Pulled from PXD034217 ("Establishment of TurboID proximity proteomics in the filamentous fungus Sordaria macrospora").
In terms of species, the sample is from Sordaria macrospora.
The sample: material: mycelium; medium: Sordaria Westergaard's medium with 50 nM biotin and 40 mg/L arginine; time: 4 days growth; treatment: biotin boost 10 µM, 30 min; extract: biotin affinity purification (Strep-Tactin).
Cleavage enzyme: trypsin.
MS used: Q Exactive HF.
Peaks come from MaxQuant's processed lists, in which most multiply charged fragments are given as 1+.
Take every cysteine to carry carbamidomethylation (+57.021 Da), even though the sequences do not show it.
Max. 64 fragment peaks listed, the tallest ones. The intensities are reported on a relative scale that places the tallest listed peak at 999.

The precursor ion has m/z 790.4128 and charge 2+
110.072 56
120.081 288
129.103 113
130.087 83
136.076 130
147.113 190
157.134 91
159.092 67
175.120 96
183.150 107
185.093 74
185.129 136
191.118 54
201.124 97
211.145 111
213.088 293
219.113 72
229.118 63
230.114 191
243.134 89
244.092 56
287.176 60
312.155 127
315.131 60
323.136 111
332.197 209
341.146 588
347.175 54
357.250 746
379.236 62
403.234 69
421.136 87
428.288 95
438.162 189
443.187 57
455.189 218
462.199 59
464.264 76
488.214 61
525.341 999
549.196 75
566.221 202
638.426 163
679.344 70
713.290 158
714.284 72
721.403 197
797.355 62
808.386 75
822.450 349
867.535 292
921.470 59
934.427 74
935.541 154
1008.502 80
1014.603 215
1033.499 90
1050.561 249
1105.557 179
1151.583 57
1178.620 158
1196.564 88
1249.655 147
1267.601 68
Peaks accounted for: 147.113 -> y1+; 357.250 -> y3+; 428.288 -> y4+; 525.341 -> y5+; 638.426 -> y6+; 867.535 -> y8+; 1014.603 -> y9+; 323.136 -> b3+; 438.162 -> b4+; 566.221 -> b5+; 713.290 -> b6+; 129.103 -> y1-H2O+; 130.087 -> y1-NH3+; 421.136 -> b4-NH3+; 549.196 -> b5-NH3+; 183.150 -> int IP-CO; 185.093 -> int PD-CO; 211.145 -> int IP; 213.088 -> int PD; 230.114 -> int TQ; 244.092 -> int DQ; 341.146 -> int PDQ; 379.236 -> int IPAP; 455.189 -> int NPDQ; 488.214 -> int PDQF; 120.081 -> imm. F
Top candidate: [-17.0265]-QNPDQFTQIPAPLK 99%
Modifications: cyclisation to pyroglutamate on the N-terminus
Bond coverage: 9 of 13
Protein match: Importin N-terminal domain-containing protein (SMACR_04697, A0A8S8ZN91)
Position in protein: 900-913
Observed mass: 1578.811 Da
Residues whose order the peaks leave open: Q1-P3, T7-Q8, P12-L13